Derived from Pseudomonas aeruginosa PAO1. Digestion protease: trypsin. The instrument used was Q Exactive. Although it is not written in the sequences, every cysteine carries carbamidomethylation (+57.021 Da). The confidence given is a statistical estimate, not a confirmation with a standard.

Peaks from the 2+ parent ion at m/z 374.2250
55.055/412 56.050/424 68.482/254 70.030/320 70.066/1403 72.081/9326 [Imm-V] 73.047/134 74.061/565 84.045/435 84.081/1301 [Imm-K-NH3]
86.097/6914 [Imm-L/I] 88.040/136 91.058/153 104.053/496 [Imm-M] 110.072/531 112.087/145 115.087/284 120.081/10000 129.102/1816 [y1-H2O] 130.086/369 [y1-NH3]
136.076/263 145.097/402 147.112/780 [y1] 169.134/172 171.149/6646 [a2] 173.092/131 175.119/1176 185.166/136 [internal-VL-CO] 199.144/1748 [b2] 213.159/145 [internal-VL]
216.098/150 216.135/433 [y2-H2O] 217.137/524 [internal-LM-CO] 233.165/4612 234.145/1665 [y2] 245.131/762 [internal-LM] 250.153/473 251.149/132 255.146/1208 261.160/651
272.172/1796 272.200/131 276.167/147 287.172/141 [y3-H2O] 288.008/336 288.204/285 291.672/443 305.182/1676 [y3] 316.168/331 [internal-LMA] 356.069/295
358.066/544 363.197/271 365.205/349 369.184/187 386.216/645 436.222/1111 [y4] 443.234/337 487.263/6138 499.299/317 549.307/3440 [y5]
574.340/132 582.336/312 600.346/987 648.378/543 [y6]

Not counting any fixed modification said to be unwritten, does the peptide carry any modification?
No, nothing to report.

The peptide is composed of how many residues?
The peptide has 7 residues.

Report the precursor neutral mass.
From (m/z − 1.00728) × 2 we get 746.435 Da.

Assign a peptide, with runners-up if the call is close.
VVLMASK - 0.99

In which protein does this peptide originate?
Formyltetrahydrofolate deformylase (purU1, Q9HW87), residues 89 to 95.

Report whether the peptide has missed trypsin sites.
No missed cleavages.